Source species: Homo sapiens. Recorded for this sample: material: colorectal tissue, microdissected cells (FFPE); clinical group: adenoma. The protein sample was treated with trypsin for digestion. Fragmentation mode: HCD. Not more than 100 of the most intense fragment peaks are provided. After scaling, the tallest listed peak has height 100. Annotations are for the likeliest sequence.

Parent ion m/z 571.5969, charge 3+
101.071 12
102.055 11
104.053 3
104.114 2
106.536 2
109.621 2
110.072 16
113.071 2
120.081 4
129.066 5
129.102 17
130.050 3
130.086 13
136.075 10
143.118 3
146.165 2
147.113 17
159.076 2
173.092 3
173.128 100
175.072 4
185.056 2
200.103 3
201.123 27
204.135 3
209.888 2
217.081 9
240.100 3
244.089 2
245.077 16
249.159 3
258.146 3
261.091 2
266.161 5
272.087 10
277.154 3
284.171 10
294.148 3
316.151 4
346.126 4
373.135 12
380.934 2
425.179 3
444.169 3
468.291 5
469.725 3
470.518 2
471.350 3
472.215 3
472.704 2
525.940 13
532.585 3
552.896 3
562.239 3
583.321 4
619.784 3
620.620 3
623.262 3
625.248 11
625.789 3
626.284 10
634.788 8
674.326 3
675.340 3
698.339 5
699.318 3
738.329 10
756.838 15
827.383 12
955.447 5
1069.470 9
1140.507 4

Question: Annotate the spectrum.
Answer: 147.113 y1 +K | 284.171 y2 +H | 468.291 y4 +AL | 583.321 y5 +D | 698.339 y6 +N(deam) | 827.383 y7 +E | 955.447 y8 +Q | 1069.470 y9 +N | 1140.507 y10 +A | 634.788 y11(2+) +Q | 699.318 y12(2+) +E | 756.838 y13(2+) +D | 201.123 b2 +SL | 316.151 b3 +D | 129.102 y1-H2O | 130.086 y1-NH3 | 266.161 y2-H2O | 625.789 y11-H2O(2+) | 626.284 b6-H2O | 173.128 a2 | 200.103 int. QA | 217.081 int. DE-CO | 245.077 int. DE | 373.135 int. DEQ | 444.169 int. DEQA | 101.071 imm. Q | 102.055 imm. E | 110.072 imm. H

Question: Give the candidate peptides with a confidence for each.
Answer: SLDEQANQEN(deam)DALHK (secure, 99%)